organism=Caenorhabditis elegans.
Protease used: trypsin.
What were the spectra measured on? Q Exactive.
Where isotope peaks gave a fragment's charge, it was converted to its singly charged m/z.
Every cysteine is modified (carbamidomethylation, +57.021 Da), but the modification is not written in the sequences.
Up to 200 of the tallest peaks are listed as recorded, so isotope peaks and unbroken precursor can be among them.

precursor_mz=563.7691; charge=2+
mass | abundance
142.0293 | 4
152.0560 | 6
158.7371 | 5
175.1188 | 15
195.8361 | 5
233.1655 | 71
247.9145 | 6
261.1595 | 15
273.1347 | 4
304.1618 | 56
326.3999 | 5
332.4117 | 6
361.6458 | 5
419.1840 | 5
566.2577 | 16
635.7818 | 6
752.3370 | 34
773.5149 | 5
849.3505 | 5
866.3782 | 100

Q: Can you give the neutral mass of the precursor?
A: From (m/z − 1.00728) × 2 we get 1125.524 Da.

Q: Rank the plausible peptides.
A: FLNWFDER
Match confidence: very high

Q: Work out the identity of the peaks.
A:
175.12 → y1
304.16 → y2
419.18 → y3
566.26 → y4
752.34 → y5
866.38 → y6
261.16 → b2
849.35 → y6-NH3
233.17 → a2